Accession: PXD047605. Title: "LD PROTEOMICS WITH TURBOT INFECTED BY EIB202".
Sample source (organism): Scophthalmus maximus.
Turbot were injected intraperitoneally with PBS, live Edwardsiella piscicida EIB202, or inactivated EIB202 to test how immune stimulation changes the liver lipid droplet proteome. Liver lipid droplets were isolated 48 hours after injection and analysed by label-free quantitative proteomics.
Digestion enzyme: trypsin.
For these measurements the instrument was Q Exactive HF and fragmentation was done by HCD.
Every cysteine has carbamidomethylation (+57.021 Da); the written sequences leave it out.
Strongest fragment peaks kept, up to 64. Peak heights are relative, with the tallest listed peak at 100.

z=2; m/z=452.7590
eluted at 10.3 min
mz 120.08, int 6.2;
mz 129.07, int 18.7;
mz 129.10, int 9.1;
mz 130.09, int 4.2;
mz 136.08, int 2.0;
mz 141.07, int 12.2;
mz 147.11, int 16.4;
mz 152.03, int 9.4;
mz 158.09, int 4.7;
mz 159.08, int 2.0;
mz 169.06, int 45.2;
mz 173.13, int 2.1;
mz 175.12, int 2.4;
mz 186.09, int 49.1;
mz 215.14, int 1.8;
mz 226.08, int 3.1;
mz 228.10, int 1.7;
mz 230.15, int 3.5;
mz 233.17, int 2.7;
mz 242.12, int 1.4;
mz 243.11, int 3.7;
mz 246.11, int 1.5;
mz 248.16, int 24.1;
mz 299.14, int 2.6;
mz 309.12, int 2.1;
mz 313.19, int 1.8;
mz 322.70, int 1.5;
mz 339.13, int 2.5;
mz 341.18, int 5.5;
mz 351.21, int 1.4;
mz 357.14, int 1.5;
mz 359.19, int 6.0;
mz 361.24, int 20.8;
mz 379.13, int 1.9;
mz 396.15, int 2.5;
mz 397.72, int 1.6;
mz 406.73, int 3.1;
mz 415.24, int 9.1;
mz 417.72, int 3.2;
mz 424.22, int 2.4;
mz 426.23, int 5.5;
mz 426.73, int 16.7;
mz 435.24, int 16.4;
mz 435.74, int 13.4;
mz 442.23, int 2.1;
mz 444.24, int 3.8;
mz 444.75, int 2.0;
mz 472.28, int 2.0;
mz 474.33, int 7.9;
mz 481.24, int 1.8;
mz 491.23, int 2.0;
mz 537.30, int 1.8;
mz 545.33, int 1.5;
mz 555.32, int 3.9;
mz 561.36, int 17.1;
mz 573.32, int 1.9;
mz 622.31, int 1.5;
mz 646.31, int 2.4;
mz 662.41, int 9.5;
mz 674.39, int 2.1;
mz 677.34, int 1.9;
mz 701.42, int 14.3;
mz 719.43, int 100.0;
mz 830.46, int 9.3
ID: GQGTSILTK
Confidence in the match: very high, 99%
Could also be: none in contention
Modified residues: none
Explained intensity: 71%
Bond coverage: 7 of 8
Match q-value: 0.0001
Measured neutral mass: 903.503 Da
Annotation: 719.43: y_7; 186.09: b_2; 169.06: b_2-NH3; 248.16: y_2; 361.24: y_3; 561.36: y_5; 147.11: y_1; 701.42: y_7-H2O; 141.07: GT-H2O internal; 662.41: y_6; 830.46: y_8-NH3; 415.24: y_8-H2O²⁺; 129.10: y_1-H2O; 474.33: y_4; 359.19: GTSI internal; 158.09: a_2; 130.09: y_1-NH3; 243.11: b_3; 230.15: y_2-H2O; 226.08: b_3-NH3; 159.08: GT internal; 215.14: LT internal; 228.10: GTS-H2O internal; 246.11: GTS internal; 322.70: y_6-H2O²⁺; 351.21: y_7-H2O²⁺